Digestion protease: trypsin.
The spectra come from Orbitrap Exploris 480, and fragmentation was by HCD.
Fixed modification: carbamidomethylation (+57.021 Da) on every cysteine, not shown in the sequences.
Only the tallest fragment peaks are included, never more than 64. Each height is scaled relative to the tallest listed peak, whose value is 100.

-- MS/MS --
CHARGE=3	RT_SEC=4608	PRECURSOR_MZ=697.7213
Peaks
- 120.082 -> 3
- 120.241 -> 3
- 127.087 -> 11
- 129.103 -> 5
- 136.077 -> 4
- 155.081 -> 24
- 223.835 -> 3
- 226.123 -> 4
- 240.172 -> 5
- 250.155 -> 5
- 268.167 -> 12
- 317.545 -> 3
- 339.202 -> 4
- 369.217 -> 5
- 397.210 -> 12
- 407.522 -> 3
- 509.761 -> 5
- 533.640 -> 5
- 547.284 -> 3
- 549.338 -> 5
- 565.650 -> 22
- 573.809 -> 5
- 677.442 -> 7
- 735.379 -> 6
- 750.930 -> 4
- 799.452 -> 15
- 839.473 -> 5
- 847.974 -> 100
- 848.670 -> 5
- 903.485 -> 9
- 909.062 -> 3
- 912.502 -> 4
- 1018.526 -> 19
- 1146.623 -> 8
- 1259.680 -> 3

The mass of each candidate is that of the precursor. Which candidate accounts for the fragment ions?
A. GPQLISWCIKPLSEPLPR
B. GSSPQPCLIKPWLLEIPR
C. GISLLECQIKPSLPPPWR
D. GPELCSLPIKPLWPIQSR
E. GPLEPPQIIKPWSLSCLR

Answer: E (GPLEPPQIIKPWSLSCLR).

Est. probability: 0.99
Peak identities: 847.974 y14++, 155.081 b2, 1018.526 y8, 799.452 y13++, 268.167 b3, 397.210 b4, 127.087 a2, 903.485 y15-H2O++, 1146.623 y9, 677.442 int PPQIIK, 735.379 y6, 369.217 a4, 509.761 y8++, 240.172 a3, 250.155 b3-H2O, 839.473 y14-NH3++, 549.338 int PPQII, 573.809 y9++, 912.502 y15++, 750.930 y12++, 339.202 int PQI, 1259.680 y10